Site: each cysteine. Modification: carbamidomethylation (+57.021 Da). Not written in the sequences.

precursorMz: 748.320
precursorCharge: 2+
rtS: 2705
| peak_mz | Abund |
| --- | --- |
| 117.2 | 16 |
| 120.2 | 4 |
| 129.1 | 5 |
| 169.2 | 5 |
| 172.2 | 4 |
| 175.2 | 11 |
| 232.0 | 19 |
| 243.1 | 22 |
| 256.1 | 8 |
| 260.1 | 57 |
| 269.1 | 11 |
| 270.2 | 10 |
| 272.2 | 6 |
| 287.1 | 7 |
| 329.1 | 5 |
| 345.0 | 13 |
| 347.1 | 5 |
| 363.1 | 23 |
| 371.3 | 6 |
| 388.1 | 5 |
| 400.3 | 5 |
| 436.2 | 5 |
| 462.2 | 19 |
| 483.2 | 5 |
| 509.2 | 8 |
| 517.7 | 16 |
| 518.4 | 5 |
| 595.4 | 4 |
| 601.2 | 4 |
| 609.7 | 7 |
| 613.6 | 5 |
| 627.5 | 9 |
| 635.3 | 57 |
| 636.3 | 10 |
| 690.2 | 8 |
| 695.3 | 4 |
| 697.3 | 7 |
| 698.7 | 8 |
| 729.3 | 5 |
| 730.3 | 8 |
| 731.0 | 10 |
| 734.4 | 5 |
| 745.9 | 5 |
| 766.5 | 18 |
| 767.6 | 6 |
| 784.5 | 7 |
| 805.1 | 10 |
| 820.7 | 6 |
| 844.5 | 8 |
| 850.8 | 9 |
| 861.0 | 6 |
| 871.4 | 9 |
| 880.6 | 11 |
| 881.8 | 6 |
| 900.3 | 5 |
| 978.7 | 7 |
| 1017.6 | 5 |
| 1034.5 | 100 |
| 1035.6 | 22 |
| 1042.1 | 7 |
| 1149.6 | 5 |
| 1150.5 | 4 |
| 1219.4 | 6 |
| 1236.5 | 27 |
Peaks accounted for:
* 175.2 = y1 +R
* 635.3 = y5
* 766.5 = y6 +M
* 1034.5 = y9 +PGN
* 517.7 = y9^2
* 1149.6 = y10 +D
* 1236.5 = y11 +S
* 260.1 = b2 +VC
* 347.1 = b3 +S
* 462.2 = b4 +D
* 730.3 = b7 +PGN
* 287.1 = y2-NH3
* 1219.4 = y11-NH3
* 243.1 = b2-NH3
* 329.1 = b3-H2O
* 232.0 = a2
* 120.2 = imm(F)
* 636.3 = y5+i
* 767.6 = y6+i
* 1035.6 = y9+i
* 1150.5 = y10+i
Match: VCSDPGNMPFSER [confident]
Modifications: only the fixed ones
Calculated mass: 1494.6231 Da
Matched intensity: 58%
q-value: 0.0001
Measured neutral mass: 1494.625 Da

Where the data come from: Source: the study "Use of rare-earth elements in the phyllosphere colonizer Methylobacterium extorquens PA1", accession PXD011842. Source species: Methylorubrum extorquens PA1. The sample: strain: PA1; material: bacterial cells; setting: in planta (Arabidopsis thaliana phyllosphere). Cleavage enzyme: trypsin. Recorded with HCD fragmentation (instrument: Orbitrap Fusion). Fragment tolerance: 0.5 m/z.